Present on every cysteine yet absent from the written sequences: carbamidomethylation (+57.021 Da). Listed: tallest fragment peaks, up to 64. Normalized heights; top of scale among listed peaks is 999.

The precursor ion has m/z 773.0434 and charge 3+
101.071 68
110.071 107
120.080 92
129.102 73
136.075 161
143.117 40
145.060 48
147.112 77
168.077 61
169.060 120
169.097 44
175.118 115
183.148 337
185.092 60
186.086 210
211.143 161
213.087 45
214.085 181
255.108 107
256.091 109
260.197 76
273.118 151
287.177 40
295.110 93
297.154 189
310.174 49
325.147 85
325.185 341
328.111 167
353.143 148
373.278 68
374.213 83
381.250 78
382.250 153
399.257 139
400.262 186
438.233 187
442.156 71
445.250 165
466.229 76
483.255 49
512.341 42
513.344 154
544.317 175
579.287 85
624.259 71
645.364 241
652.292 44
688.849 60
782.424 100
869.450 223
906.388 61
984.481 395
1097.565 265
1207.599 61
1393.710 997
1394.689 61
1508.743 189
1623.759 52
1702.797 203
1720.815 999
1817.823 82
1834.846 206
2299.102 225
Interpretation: QGSPINPDDPAQIDSHTVAAQR (near certain, 99%)
Modified residues: none | Calculated monoisotopic mass: 2316.1095 Da | Share of listed intensity explained: 76% | Neutral mass: 2316.108 Da
Fragment ions:
101.071 → a1
110.071 → immonium H
145.060 → internal-GS
168.077 → b2-H2O
169.060 → b2-NH3
169.097 → internal-PA
175.118 → y1
183.148 → internal-PI-CO
185.092 → internal-SP
186.086 → b2
211.143 → internal-PI
213.087 → internal-PD
255.108 → b3-H2O
256.091 → b3-NH3
273.118 → b3
297.154 → internal-PAQ
325.185 → internal-PIN
328.111 → internal-PDD
353.143 → b4-NH3
374.213 → y3
442.156 → internal-NPDD
445.250 → y4
466.229 → b5-NH3
483.255 → b5
544.317 → y5
579.287 → b6-H2O
624.259 → internal-PDDPAQ
645.364 → y6
652.292 → internal-PINPDD
688.849 → y13-NH3²⁺
782.424 → y7
869.450 → y8
906.388 → b9-H2O
984.481 → y9
1097.565 → y10
1393.710 → y13
1508.743 → y14
1623.759 → y15
1702.797 → y16-H2O
1720.815 → y16
1817.823 → y17-NH3
1834.846 → y17

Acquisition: The protease here was trypsin. Recorded on Q Exactive. Where isotope peaks gave a fragment's charge, it was converted to its singly charged m/z.